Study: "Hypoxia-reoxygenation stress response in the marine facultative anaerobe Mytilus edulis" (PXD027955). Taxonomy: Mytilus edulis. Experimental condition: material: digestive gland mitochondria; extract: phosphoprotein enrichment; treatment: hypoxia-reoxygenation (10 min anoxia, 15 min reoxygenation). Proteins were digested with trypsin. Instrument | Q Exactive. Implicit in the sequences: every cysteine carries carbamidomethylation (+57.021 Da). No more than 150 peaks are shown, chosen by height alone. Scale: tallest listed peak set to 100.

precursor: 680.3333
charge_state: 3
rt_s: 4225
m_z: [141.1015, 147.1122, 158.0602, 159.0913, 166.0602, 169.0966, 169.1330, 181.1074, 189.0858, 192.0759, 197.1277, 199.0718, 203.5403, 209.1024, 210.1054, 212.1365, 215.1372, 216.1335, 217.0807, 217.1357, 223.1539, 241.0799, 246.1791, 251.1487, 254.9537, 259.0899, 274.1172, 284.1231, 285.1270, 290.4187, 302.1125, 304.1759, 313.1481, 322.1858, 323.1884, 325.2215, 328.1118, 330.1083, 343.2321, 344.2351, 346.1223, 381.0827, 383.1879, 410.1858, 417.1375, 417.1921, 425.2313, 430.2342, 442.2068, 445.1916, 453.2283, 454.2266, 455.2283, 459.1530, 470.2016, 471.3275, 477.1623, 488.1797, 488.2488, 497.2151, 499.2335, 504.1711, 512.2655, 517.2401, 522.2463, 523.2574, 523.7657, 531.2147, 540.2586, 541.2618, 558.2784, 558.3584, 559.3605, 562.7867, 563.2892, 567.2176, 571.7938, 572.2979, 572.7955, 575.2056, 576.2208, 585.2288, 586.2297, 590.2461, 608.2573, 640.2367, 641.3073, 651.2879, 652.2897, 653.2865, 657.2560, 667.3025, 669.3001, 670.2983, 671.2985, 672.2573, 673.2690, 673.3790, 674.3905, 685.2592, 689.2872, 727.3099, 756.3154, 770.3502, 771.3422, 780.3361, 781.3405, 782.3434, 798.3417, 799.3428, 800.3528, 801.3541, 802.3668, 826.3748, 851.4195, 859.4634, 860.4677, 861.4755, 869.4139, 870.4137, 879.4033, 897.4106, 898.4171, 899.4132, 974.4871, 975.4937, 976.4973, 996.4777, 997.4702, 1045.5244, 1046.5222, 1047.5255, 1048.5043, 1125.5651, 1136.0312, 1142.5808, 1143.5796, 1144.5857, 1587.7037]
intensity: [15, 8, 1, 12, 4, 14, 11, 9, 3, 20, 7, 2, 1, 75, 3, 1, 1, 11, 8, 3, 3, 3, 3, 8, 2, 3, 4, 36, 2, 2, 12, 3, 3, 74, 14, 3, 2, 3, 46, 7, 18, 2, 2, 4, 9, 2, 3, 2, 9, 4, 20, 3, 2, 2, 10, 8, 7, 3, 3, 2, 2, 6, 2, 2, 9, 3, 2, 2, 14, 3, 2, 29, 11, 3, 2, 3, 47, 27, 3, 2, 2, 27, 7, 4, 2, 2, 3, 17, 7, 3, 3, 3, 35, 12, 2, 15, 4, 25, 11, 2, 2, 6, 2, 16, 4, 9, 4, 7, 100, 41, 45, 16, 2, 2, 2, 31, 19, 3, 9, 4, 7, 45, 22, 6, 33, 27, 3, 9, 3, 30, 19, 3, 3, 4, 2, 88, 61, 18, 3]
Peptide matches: {"AHLMSEEVPADWDSKPVK": "99%"}
PTMs: none
Error: -2.4 ppm
Intensity explained: 86%
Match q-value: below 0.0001
Source protein: Protein disulfide-isomerase (MEDL_49254, A0A8S3TYR7)
Taxon: Mytilus edulis
Neutral mass: 2037.978 Da
Order not shown by the fragments: A1-H2
Fragment ions: 147.1122 y_1, 246.1791 y_2, 343.2321 y_3, 471.3275 y_4, 558.3584 y_5, 673.3790 y_6, 859.4634 y_7, 430.2342 y_7++, 974.4871 y_8, 1045.5244 y_9, 1142.5808 y_10, 571.7938 y_10++, 209.1024 b_2, 322.1858 b_3, 453.2283 b_4, 540.2586 b_5, 669.3001 b_6, 798.3417 b_7, 897.4106 b_8, 325.2215 y_3-H2O, 562.7867 y_10-H2O++, 304.1759 b_3-H2O, 522.2463 b_5-H2O, 651.2879 b_6-H2O, 780.3361 b_7-H2O, 879.4033 b_8-H2O, 181.1074 a_2, 425.2313 a_4, 512.2655 a_5, 641.3073 a_6, 770.3502 a_7, 869.4139 a_8, 141.1015 internal-PA-CO, 169.0966 internal-PA, 169.1330 internal-VP-CO, 189.0858 internal-SE-CO, 197.1277 internal-VP, 199.0718 internal-SE-H2O, 216.1335 internal-SK, 217.0807 internal-SE, 223.1539 internal-HL-CO, 241.0799 internal-EE-H2O, 251.1487 internal-HL, 259.0899 internal-EE, 274.1172 internal-DW-CO, 284.1231 internal-PAD, 302.1125 internal-DW, 328.1118 internal-SEE-H2O, 346.1223 internal-SEE, 383.1879 internal-VPAD, 417.1375 internal-DWD, 445.1916 internal-SEEV, 470.2016 internal-PADW, 477.1623 internal-MSEE, 504.1711 internal-DWDS, 517.2401 internal-WDSK, 585.2288 internal-PADWD, 672.2573 internal-PADWDS, 159.0913 imm W, 210.1054 b_2 13C, 217.1357 internal-SK 13C, 285.1270 internal-PAD 13C, 323.1884 b_3 13C, 344.2351 y_3 13C, 541.2618 b_5 13C, 559.3605 y_5 13C, 563.2892 y_10-H2O++ 13C, 572.2979 y_10++ 13C, 572.7955 y_10++ 13C2, 586.2297 internal-PADWD 13C, 652.2897 b_6-H2O 13C, 670.2983 b_6 13C, 671.2985 b_6 13C2, 781.3405 b_7-H2O 13C, 799.3428 b_7 13C, 860.4677 y_7 13C, 861.4755 y_7 13C2, 870.4137 a_8 13C, 898.4171 b_8 13C, 899.4132 b_8 13C2, 975.4937 y_8 13C, 976.4973 y_8 13C2, 1046.5222 y_9 13C, 1047.5255 y_9 13C2, 1143.5796 y_10 13C, 1144.5857 y_10 13C2